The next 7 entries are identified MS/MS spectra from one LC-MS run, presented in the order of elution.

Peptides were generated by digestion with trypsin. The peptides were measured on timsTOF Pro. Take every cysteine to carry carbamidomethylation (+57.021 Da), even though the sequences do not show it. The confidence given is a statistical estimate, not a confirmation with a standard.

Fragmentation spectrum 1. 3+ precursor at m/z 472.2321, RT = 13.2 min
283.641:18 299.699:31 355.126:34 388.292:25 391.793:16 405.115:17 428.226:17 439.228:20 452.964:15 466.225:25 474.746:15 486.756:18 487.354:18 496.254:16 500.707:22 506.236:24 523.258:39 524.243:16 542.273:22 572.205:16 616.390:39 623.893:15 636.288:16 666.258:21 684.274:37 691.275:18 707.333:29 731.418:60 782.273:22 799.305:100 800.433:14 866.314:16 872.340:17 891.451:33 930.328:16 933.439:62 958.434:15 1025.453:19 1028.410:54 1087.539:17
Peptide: HSIEGCDEVIKK
Match probability: 99%
Peak annotations:
ion	m/z
y3	388.292
y4	487.354
y5	616.390
y6	731.418
y7	891.451
y8^2	474.746
b5	524.243
b6	684.274
b7	799.305
y5-H2O^2	299.699
y8-NH3^2	466.225
b5-H2O	506.236
b6-H2O	666.258

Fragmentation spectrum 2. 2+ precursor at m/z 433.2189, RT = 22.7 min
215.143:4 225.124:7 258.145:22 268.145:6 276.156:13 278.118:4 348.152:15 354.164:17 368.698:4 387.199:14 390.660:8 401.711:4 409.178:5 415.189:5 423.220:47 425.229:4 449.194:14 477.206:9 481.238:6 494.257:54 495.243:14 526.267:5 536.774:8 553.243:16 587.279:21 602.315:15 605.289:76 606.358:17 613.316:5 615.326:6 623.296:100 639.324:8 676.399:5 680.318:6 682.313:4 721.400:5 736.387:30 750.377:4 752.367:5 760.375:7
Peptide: EIEAFEK
Match probability: 99%
Peak annotations:
ion	m/z
y2	276.156
y3	423.220
y4	494.257
y5	623.296
y6	736.387
y6^2	368.698
y2-H2O	258.145
y5-H2O	605.289
b2-H2O	225.124
b3-H2O	354.164
a2	215.143
internal EAF	348.152

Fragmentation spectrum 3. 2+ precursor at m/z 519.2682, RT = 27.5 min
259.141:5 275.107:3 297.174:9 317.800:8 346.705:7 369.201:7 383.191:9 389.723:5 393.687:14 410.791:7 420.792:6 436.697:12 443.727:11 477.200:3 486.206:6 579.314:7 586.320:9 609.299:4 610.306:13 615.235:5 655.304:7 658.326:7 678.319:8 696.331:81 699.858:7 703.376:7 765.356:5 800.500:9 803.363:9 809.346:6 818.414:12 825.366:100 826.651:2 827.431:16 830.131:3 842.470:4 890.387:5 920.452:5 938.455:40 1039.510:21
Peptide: VLESGEFTR
Match probability: 99%
Peak annotations:
ion	m/z
y5	609.299
y6	696.331
y7	825.366
y8	938.455
y2-NH3	259.141
y6-H2O	678.319
y8-H2O	920.452

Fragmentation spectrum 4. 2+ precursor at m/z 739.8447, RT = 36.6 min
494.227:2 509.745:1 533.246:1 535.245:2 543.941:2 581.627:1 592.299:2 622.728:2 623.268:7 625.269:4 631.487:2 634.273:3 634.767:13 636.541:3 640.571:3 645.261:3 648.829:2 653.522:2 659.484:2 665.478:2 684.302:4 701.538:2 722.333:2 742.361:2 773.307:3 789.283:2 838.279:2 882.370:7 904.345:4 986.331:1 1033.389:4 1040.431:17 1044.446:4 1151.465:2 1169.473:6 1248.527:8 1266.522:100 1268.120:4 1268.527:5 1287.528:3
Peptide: LVPEGTCVEMESK
Match probability: 99%
Peak annotations:
ion	m/z
y4	494.227
y5	623.268
y6	722.333
y7	882.370
y9	1040.431
y10	1169.473
y11	1266.522
y10-H2O	1151.465
y11-H2O	1248.527

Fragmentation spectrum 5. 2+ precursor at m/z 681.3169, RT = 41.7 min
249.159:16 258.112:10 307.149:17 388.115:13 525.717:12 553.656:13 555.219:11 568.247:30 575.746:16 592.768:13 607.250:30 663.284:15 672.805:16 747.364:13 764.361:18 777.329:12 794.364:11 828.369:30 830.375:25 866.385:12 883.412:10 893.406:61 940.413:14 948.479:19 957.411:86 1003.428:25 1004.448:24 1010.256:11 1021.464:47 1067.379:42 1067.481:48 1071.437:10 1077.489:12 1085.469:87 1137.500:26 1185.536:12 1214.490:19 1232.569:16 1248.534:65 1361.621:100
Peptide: IYQEM[+15.9949]INFCK
Match probability: 99%
Peak annotations:
ion	m/z
y4	568.247
y6	828.369
y7	957.411
y8	1085.469
y9	1248.534
b6	794.364
y8-CH4SO	1021.464
b5-H2O	663.284
a2	249.159
p-NH3^2	672.805
p	1361.621

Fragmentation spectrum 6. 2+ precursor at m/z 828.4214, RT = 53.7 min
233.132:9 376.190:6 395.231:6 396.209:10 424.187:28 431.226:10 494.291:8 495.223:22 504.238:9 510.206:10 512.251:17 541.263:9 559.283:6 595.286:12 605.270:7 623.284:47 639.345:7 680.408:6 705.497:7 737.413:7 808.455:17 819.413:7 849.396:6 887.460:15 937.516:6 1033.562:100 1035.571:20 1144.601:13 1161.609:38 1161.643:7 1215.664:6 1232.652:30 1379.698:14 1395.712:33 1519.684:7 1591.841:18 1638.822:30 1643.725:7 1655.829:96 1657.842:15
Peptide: M[+15.9949]IYAQPGAAGSVVTFK
Match probability: 99%
Peak annotations:
ion	m/z
y3	395.231
y4	494.291
y6	680.408
y7	737.413
y8	808.455
y11	1033.562
y12	1161.643
y13	1232.652
y14	1395.712
b3	424.187
b4	495.223
b5	623.284
y8-NH3^2	396.209
y12-NH3	1144.601
b4-CH4SO	431.226
b5-CH4SO	559.283
b5-H2O	605.270
a2	233.132
a5	595.286
p-H2O^2	819.413
p	1655.829

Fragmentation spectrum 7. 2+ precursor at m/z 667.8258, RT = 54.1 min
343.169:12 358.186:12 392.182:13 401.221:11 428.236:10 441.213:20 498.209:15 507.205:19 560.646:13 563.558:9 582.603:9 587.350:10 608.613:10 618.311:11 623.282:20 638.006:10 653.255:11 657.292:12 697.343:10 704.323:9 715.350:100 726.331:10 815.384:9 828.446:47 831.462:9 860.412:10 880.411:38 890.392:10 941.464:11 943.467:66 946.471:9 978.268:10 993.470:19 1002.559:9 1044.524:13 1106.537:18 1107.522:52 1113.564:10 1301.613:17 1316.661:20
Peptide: DLYDLPAEEAAK
Match probability: 90%
Peak annotations:
ion	m/z
y6	618.311
y7	715.350
y7^2	358.186
y8	828.446
y9	943.467
y10	1106.537
b3	392.182
b4	507.205
y7-H2O	697.343